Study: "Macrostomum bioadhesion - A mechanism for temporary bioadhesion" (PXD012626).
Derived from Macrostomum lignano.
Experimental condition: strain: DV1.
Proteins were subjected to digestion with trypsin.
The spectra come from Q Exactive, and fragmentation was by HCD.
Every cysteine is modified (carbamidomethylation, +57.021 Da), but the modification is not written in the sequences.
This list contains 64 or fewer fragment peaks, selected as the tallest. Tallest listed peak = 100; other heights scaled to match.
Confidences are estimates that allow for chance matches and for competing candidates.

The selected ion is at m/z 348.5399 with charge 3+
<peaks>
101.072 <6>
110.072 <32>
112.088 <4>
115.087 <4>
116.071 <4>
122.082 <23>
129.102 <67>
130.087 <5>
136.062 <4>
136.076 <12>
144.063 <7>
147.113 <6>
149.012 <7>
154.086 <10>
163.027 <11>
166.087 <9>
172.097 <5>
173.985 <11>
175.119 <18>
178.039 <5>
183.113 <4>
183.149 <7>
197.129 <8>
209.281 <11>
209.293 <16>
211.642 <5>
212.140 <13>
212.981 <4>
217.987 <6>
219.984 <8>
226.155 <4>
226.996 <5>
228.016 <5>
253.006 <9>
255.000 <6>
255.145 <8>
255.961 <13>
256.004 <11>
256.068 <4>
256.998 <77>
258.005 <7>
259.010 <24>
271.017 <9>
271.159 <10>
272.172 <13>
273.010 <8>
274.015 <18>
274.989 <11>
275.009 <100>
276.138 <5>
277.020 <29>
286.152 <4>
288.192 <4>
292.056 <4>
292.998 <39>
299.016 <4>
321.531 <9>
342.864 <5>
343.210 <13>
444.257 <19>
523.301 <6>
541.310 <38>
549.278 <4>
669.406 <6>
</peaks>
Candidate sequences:
- KVM[+15.9949]KPTAPR (0.99)
PTMs: oxidation on M3
Error: +2.0 ppm
Backbone bonds with an ion: 6 of 8
Source protein: Large ribosomal subunit protein eL24 (BOX15_Mlig002776g2, A0A267FR19)
Organism: Macrostomum lignano
Precursor neutral mass: 1042.598 Da
Order taken from the database: K1-M3
Fragment assignments: 112.088 -> imm R-NH3, 175.119 -> y1, 255.145 -> y2-NH3, 271.159 -> y5^2, 272.172 -> y2, 342.864 -> parent-NH3^3, 343.210 -> y3, 444.257 -> y4, 523.301 -> y5-H2O, 541.310 -> y5, 669.406 -> y6